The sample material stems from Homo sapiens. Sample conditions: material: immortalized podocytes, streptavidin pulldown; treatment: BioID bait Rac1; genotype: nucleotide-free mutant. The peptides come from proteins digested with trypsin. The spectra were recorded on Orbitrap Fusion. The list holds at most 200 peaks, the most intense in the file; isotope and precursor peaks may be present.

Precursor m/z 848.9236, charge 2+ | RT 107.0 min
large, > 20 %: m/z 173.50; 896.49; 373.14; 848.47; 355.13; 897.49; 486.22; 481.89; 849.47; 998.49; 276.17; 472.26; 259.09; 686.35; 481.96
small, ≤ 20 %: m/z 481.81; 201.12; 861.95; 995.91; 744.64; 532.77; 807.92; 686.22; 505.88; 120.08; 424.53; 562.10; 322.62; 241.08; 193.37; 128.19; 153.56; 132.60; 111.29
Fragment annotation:
* 241.08 = b(2)-H2O
* 259.09 = b(2)
* 355.13 = b(3)-H2O
* 373.14 = b(3)
* 472.26 = y(4)
* 486.22 = b(4)
* 686.35 = y(6)
* 896.49 = y(8)
* 897.49 = y(8) isotope
Putative peptide: [+27.9949]-ETNLDSLPLVDTHSK (prob. 40%)